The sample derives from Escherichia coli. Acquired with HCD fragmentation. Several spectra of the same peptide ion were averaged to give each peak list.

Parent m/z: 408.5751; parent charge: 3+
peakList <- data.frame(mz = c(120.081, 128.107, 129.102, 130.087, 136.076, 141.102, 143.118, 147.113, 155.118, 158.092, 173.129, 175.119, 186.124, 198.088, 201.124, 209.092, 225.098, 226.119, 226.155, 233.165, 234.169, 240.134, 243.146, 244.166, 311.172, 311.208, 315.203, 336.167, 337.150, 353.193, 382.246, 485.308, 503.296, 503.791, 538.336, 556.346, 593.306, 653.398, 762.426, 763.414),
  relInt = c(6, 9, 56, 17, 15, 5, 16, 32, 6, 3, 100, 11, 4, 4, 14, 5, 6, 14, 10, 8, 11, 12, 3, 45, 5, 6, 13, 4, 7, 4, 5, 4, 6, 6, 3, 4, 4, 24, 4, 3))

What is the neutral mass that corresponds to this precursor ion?
1222.703 Da, from (m/z − 1.00728) × 3.

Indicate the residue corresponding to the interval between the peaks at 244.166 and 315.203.
The gap equals 71.037 and corresponds to alanine (A), which has a residue mass of 71.037.

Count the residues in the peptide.
Length: 12 residues.

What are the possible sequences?
TVQNKPAAVAPK
ID confidence: 99%

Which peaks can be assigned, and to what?
y1-H2O+ at 129.10, y1-NH3+ at 130.09, y1+ at 147.11, a2+ at 173.13, b2+ at 201.12, y2-H2O+ at 226.16, internal PAA at 240.13, internal NK at 243.15, y2+ at 244.17, b3-H2O+ at 311.17, y3+ at 315.20, y5+ at 485.31, y10-NH3++ at 503.79, y6+ at 556.35, y7+ at 653.40

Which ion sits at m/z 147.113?
m/z 147.113: y1+, the last residue (K), charge 1+.

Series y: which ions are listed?
y1, y2, y3, y5, y6 and y7.

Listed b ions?
b2.